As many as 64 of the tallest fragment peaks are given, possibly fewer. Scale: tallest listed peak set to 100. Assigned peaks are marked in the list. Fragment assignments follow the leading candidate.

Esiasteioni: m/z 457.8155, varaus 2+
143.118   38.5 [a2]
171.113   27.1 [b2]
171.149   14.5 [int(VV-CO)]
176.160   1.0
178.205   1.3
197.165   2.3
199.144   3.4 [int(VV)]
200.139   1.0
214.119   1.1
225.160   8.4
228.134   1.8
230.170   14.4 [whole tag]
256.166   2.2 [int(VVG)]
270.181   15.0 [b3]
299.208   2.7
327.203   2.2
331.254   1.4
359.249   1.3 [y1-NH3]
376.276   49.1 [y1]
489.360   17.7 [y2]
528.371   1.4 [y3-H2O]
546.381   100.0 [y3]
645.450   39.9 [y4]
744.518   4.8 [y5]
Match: GIVVGIK[TMT6plex]
Match probability: 0.99
Chemical formula: C40[13C]4H80N9[15N]O10
Precursor error: +0.1 ppm
Cleavages seen: 5 of 6
Protein: Fructose-bisphosphate aldolase B (Aldob, Q91Y97)
Position in protein: 102-108
Observed mass: 913.616 Da
Order not fixed by the main ion series: G1-I2

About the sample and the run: The sample was taken from Mus musculus. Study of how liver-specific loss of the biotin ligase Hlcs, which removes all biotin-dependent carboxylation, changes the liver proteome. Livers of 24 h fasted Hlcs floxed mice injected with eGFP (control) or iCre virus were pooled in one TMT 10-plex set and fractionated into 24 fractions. Sample conditions: run type: fraction series; material: liver; genotype: Hlcs floxed; time: 24 h fasted; tmt mix: eGFP-injected control and iCre-injected Hlcs liver knockout; fraction: 4. Proteins were cut into peptides with trypsin. Tandem mass spectra were obtained on Orbitrap Fusion Lumos by means of HCD fragmentation.